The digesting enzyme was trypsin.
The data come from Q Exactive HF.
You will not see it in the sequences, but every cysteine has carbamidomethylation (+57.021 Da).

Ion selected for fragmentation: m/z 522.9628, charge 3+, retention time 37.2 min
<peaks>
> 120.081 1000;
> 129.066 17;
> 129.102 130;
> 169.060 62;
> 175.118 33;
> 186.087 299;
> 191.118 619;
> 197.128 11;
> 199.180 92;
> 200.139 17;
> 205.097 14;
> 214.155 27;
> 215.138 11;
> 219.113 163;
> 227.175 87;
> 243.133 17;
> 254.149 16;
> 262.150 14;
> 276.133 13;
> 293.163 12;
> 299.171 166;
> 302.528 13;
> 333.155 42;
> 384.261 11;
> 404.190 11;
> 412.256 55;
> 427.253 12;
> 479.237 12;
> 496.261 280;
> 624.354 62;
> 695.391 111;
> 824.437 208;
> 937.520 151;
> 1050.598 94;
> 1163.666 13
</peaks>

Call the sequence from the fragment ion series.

The precursor sits at m/z 522.9628 with charge 3+, so the neutral mass is 1565.867 Da.

The y series goes from the C-terminus, and its starting value is water plus a proton (19.018):
y1 175.118: +156.100 = R
y2 262.150: +87.032 = S
y4 496.261: +234.111 = a gap consistent with A + Y, or F + S, or H + P
y5 624.354: +128.093 = K
y6 695.391: +71.037 = A
y7 824.437: +129.046 = E
y8 937.520: +113.083 = L/I
y9 1050.598: +113.078 = L/I
Last y ion to MH+: 516.28 = an unread stretch

From a start of one proton (1.007), the b ions read from the N-terminal end:
b2 219.113: +218.106 = a gap consistent with A + F
b3 276.133: +57.020 = G
b4 404.190: +128.057 = Q

Across the two ladders, b 404.190 to the complement of y 1050.598: 113.09 = L/I

Together the steps give <218.106>GQLLLEAK<234.111>SR, with each open stretch written as its mass. Read L as L or I.

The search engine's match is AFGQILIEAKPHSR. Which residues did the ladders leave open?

218.106: AF, 218.106 by calculation
234.111: PH, 234.112 by calculation
Whole peptide: calculated 1565.868 Da, measured 1565.867.

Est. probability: 99%
Ion assignments:
120.08 Imm-F
175.12 y1
186.09 int(GQ)
191.12 a2
199.18 int(IL-CO)
200.14 int(AK)
205.10 int(FG)
215.14 int(IE-CO)
219.11 b2
227.18 int(IL)
243.13 int(IE)
262.15 y2
276.13 b3
299.17 int(GQI)
333.16 int(FGQ)
404.19 b4
412.26 int(GQIL)
427.25 int(LIEA)
479.24 y4-NH3
496.26 y4
624.35 y5
695.39 y6
824.44 y7
937.52 y8
1050.60 y9